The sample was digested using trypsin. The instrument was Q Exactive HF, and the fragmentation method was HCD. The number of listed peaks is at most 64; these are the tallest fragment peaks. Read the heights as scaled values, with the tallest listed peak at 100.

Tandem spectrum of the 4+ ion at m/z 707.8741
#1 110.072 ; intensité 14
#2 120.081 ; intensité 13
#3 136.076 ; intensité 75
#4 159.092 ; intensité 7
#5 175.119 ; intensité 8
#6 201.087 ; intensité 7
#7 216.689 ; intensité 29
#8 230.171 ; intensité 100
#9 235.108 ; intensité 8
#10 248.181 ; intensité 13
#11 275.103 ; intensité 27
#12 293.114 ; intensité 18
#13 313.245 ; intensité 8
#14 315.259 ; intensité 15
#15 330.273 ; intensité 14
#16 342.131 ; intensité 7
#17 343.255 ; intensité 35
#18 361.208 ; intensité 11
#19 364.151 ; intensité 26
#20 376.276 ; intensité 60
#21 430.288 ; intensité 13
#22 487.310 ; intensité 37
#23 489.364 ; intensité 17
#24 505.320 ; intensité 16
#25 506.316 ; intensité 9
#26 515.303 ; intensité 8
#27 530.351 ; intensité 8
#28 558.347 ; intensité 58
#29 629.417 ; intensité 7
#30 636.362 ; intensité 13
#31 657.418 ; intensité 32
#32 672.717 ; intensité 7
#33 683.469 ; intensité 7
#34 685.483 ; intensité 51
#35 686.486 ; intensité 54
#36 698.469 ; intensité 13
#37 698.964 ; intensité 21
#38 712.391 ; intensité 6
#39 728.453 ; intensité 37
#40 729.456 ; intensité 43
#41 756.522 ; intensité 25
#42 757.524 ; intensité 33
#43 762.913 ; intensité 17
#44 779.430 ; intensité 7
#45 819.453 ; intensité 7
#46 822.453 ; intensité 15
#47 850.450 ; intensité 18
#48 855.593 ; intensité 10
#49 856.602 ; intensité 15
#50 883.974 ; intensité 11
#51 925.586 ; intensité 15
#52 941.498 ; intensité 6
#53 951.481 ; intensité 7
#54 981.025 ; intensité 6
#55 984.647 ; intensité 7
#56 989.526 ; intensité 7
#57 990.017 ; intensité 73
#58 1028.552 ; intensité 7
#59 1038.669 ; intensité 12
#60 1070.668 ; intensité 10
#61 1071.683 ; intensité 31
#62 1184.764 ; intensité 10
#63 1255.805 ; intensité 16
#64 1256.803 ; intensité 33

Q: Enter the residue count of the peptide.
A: 17 residues in total.

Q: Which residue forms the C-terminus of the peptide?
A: It is lysine (K).

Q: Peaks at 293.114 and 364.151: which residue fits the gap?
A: The gap comes to 71.037. The residue that fits is alanine (A), residue mass 71.037.

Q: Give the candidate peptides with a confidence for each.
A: [+42.0106]-SYAEK[+229.1629]PDEITK[+229.1629]DEWMEK[+229.1629] (firm)

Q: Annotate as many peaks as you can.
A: 230.171 (intact tag), 136.076 (Imm-Y), 990.017 (y12^2), 376.276 (y1), 487.310 (y2-H2O), 275.103 (b2-H2O), 364.151 (b3), 850.450 (b5), 293.114 (b2), 762.913 (y8^2), 505.320 (y2), 822.453 (y4), 636.362 (y3), 883.974 (y10^2), 342.131 (int. PDE), 159.092 (Imm-W), 779.430 (y13^3), 819.453 (y9^2), 951.481 (y5), 712.391 (y7^2), 941.498 (y11^2), 981.025 (y12-H2O^2)
Apparently also in the isolation window: [+229.1629]-LSQVAPVLK[+229.1629] (2+, m/z 706.97): 430.288 (b2), 489.364 (y2), 558.347 (b3), 657.418 (b4), 685.483 (y4), 728.453 (b5), 756.522 (y5), 855.593 (y6)